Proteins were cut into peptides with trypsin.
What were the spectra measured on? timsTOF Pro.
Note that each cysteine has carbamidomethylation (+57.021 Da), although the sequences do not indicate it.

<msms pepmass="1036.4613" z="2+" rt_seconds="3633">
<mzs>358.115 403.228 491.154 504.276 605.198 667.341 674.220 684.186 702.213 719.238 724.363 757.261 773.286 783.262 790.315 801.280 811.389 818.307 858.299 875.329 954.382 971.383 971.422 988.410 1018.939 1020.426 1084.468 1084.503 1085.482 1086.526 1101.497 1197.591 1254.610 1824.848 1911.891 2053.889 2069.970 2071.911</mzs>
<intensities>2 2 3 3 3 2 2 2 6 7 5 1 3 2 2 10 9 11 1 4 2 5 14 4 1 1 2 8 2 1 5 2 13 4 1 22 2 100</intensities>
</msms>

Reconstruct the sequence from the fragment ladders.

With a charge of 2+, the precursor at m/z 1036.4613 amounts to 2070.908 Da as a neutral molecule.

y-ion series, C-terminus onward, starting at 19.018 (water plus a proton):
y(n) 403.228: +384.210 = a stretch that the mass alone does not identify
y(n) 504.276: +101.048 = T
y(n) 667.341: +163.065 = Y
y(n) 724.363: +57.022 = G
y(n) 811.389: +87.026 = S
y(n) 971.422: +160.033 = C(+57.02)
y(n) 1084.503: +113.081 = L/I
y(n) 1197.591: +113.088 = L/I
y(n) 1254.610: +57.019 = G
y(n) 1824.848: +570.238 = a stretch that the mass alone does not identify
y(n) 1911.891: +87.043 = S
Delta mass, final y ion to intact peptide (MH+): 160.02 = C(+57.02)

b-ion series, N-terminus onward, starting at 1.007 (a proton):
b(n) 491.154: +490.147 = a stretch that the mass alone does not identify
b(n) 605.198: +114.044 = N
b(n) 719.238: +114.040 = N
b(n) 818.307: +99.069 = V
b(n) 875.329: +57.022 = G
b(n) 988.410: +113.081 = L/I
b(n) 1101.497: +113.087 = L/I

From b 491.154, y 1824.848 and the neutral mass: 243.08 = a gap consistent with D + Q, or E + N

So far the sequence reads CS[gap 243.08]NNVGLLCSGYT[gap 384.210], with masses in place of the unread parts. Each L may be isoleucine.

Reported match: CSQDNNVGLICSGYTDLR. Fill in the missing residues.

The gap of 243.08 is QD, calculated 243.086.
The gap of 384.210 is DLR, calculated 384.212.
Calculated mass 2070.910 Da; observed 2070.908 Da.

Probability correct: 0.99
Matched peaks: 358.115 (b3-H2O) | 403.228 (y3) | 491.154 (b4) | 504.276 (y4) | 605.198 (b5) | 667.341 (y5) | 702.213 (b6-NH3) | 719.238 (b6) | 724.363 (y6) | 790.315 (a7) | 801.280 (b7-NH3) | 811.389 (y7) | 818.307 (b7) | 858.299 (b8-NH3) | 875.329 (b8) | 971.383 (b9-NH3) | 971.422 (y8) | 988.410 (b9) | 1084.468 (b10-NH3) | 1084.503 (y9) | 1101.497 (b10) | 1197.591 (y10) | 1254.610 (y11) | 1824.848 (y16) | 1911.891 (y17) | 2071.911 (precursor)